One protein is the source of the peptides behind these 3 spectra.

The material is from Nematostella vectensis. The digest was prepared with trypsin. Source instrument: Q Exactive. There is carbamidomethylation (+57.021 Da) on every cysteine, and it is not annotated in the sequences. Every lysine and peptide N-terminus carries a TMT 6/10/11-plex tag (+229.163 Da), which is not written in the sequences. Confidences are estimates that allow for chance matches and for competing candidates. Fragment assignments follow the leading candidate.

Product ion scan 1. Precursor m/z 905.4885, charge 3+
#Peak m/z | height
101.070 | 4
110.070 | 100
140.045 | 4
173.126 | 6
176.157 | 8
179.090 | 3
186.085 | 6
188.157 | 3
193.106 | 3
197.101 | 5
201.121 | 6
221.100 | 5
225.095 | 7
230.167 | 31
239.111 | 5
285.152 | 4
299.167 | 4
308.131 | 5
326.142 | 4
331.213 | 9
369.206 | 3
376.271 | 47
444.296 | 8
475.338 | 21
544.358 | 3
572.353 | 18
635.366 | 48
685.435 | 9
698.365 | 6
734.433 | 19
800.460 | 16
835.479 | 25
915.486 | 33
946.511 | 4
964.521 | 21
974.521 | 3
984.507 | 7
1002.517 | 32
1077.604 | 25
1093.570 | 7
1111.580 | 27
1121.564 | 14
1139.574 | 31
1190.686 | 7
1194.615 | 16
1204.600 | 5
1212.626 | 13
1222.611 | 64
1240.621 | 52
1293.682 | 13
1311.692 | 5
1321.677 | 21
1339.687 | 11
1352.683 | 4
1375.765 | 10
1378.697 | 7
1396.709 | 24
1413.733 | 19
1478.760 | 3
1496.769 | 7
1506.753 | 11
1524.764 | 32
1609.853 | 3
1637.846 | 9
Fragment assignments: 101.070 imm Q, 110.070 imm H, 173.126 internal-TV-28, 186.085 internal-GQ, 197.101 internal-SH-28, 201.121 internal-TV, 221.100 internal-HT-18, 225.095 internal-SH, 230.167 tag ion, 239.111 internal-HT, 285.152 internal-VGQ, 299.167 internal-GQI, 308.131 internal-SHT-18, 326.142 internal-SHT, 331.213 b_1, 376.271 y_1, 444.296 b_2, 475.338 y_2, 544.358 a_3, 572.353 b_3, 635.366 y_3, 685.435 b_4, 734.433 y_4, 800.460 b_5, 835.479 y_5, 915.486 b_6, 946.511 y_6-18, 964.521 y_6, 974.521 a_7, 984.507 b_7-18, 1002.517 b_7, 1077.604 y_7, 1111.580 a_8, 1121.564 b_8-18, 1139.574 b_8, 1190.686 y_8, 1212.626 a_9, 1222.611 b_9-18, 1240.621 b_9, 1311.692 a_10, 1321.677 b_10-18, 1339.687 b_10, 1375.765 y_10, 1378.697 b_11-18, 1396.709 b_11, 1496.769 a_12, 1506.753 b_12-18, 1524.764 b_12, 1609.853 a_13, 1637.846 b_13
Putative peptide: TLQIDDSHTVGQILETVCVK [90%]

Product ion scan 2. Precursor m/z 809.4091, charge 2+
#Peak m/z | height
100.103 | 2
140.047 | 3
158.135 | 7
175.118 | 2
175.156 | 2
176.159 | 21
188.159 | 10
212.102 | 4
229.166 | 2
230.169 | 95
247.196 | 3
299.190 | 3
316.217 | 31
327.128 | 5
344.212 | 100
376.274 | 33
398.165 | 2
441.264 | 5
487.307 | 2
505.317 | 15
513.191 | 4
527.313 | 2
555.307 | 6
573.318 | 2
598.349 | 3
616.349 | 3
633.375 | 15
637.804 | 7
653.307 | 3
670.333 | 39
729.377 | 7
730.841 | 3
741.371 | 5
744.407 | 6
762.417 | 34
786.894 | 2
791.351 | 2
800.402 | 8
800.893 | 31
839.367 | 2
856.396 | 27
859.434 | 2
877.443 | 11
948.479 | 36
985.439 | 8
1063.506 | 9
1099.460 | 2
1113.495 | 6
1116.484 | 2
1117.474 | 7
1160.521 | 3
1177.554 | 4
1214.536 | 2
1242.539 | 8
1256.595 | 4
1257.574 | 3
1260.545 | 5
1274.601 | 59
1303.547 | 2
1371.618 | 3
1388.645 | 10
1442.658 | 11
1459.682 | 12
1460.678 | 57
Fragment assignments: 212.102 internal-PN, 230.169 tag ion, 316.217 a_1, 327.128 internal-PND, 344.212 b_1, 376.274 y_1, 398.165 internal-PNDA, 441.264 b_2, 487.307 y_2-18, 505.317 y_2, 513.191 internal-PNDAD, 527.313 a_3, 555.307 b_3, 616.349 y_3-17, 633.375 y_3, 637.804 y_9^2+, 653.307 b_4-17, 670.333 b_4, 741.371 b_5, 744.407 y_4-18, 762.417 y_4, 800.402 prec-18^2+, 800.893 prec-17^2+, 839.367 b_6-17, 856.396 b_6, 859.434 y_5-18, 877.443 y_5, 948.479 y_6, 985.439 b_7, 1063.506 y_7, 1113.495 b_8, 1160.521 y_8-17, 1177.554 y_8, 1242.539 b_9, 1256.595 y_9-18, 1257.574 y_9-17, 1274.601 y_9
Putative peptide: NPNDADEQEK [99%]

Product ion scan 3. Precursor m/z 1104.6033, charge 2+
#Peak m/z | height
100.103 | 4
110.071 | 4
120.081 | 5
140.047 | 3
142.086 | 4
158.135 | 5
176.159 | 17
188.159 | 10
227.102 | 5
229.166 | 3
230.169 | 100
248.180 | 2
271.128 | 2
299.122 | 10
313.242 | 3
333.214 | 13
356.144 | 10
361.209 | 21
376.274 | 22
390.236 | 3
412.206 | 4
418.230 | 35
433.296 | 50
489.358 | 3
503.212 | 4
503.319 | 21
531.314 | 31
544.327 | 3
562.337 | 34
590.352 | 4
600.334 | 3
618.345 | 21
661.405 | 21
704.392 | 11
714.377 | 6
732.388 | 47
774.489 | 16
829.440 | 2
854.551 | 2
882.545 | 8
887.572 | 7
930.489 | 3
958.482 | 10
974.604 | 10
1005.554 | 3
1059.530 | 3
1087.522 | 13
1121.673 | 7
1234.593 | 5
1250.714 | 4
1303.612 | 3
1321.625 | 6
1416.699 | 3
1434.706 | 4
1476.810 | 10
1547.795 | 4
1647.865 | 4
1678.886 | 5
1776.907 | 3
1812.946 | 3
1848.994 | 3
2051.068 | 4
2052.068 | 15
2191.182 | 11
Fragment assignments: 120.081 imm F, 227.102 internal-PE, 230.169 tag ion, 333.214 a_1, 356.144 internal-PEE, 361.209 b_1, 376.274 y_1, 390.236 a_2, 418.230 b_2, 433.296 y_2, 503.212 internal-PEEF, 503.319 a_3, 531.314 b_3, 544.327 y_3-18, 562.337 y_3, 590.352 a_4, 600.334 b_4-18, 618.345 b_4, 661.405 y_4, 704.392 a_5, 714.377 b_5-18, 732.388 b_5, 774.489 y_5, 829.440 b_6, 887.572 y_6, 930.489 a_7, 958.482 b_7, 974.604 y_7, 1059.530 a_8, 1087.522 b_8, 1121.673 y_8, 1234.593 b_9, 1250.714 y_9, 1303.612 b_10-18, 1321.625 b_10, 1416.699 b_11-18, 1434.706 b_11, 1476.810 y_11, 1547.795 b_12
Putative peptide: MGISNPEEFSLLVEGK [99%]

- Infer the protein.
  Talin (NEMVEDRAFT_v1g159935, A7RL15).